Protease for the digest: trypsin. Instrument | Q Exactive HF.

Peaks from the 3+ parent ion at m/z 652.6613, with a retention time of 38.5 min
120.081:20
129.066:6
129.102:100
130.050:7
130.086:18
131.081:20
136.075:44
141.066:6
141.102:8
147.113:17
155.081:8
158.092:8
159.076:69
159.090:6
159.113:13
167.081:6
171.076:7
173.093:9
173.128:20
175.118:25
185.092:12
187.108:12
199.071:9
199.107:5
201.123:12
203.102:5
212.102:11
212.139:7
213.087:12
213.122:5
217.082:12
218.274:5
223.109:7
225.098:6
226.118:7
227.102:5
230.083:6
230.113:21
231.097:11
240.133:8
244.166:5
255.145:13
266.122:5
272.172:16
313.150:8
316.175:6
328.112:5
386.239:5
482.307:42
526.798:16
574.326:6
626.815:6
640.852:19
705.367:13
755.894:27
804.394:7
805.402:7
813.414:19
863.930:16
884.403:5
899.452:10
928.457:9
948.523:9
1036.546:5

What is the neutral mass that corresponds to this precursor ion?
The m/z less the proton mass (1.00728), all multiplied by 3, is 1954.962 Da.

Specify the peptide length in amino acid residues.
Length: 18 residues.

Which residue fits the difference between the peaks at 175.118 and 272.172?
The spacing comes out at 97.054. That corresponds to proline (P), residue mass 97.053.

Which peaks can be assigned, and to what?
159.076: b2
482.307: y4
755.894: y13^2
175.118: y1
230.113: b3
131.081: a2
813.414: y14^2
640.852: y11^2
863.930: y15^2
526.798: y9^2
272.172: y2
705.367: y12^2
255.145: y2-NH3
185.092: int. SP
217.082: int. TD
213.087: int. TE-H2O
212.102: b3-H2O
231.097: int. TE
899.452: y16^2
199.071: int. TD-H2O
948.523: y8-NH3
173.093: int. AT
155.081: int. AT-H2O
158.092: y1-NH3
313.150: b4-H2O
804.394: y14-H2O^2
129.066: int. GA
167.081: int. SP-H2O
141.066: b2-H2O
203.102: int. TE-CO
199.107: int. PT
227.102: int. EP

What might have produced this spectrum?
TGATDTEVESPTREPLPR - firm, 99%

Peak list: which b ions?
b2 and b3.